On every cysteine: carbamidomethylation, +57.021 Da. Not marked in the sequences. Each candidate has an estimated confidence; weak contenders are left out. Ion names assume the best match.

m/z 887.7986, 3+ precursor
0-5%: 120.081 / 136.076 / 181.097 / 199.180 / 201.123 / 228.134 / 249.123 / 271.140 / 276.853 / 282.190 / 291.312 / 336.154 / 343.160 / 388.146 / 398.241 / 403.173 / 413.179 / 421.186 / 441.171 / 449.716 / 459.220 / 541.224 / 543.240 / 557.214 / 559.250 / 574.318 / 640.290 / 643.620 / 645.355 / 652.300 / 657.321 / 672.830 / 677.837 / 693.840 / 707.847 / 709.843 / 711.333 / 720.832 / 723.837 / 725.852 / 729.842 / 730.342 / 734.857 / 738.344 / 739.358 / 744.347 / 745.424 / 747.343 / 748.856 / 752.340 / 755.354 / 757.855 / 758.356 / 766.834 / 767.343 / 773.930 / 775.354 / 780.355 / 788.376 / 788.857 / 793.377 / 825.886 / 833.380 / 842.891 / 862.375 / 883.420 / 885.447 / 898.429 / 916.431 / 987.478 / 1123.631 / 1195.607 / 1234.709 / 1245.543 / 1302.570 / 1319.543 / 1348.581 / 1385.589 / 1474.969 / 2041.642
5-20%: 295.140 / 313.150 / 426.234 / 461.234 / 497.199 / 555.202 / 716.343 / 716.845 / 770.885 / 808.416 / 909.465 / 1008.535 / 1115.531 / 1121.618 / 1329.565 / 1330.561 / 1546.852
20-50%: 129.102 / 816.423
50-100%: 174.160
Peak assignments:
| m/z | ion |
|---|---|
| 461.234 | y4 |
| 574.318 | y5 +I |
| 645.355 | y6 +A |
| 808.416 | y7 +Y |
| 909.465 | y8 +T |
| 1008.535 | y9 +V |
| 1121.618 | y10 +I |
| 1234.709 | y11 +I |
| 1546.852 | y14 +PTN |
| 773.930 | y14++ |
| 201.123 | b2 +VT |
| 657.321 | b7 |
| 758.356 | b8 +T |
| 916.431 | b10 +SA |
| 987.478 | b11 +A |
| 1115.531 | b12 +Q |
| 129.102 | y1-H2O |
| 541.224 | b6-NH3 |
| 640.290 | b7-NH3 |
| 898.429 | b10-H2O |
| 271.140 | int AAQ |
| 295.140 | int PTN-H2O |
| 313.150 | int PTN |
| 336.154 | int TYA |
| 388.146 | int TGND |
| 426.234 | int PTNI |
| 136.076 | immonium Y |
Potential peptides:
1. VTGNDAVTSAAQPTNIIVTYAINAEK - about even
2. VTGNDAVTSAAQPTNIIVTYALNAEK - about even
Leucine and isoleucine cannot be told apart here.
Observed mass: 2660.374 Da

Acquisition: Enzyme: trypsin. The spectra were recorded on Q Exactive HF.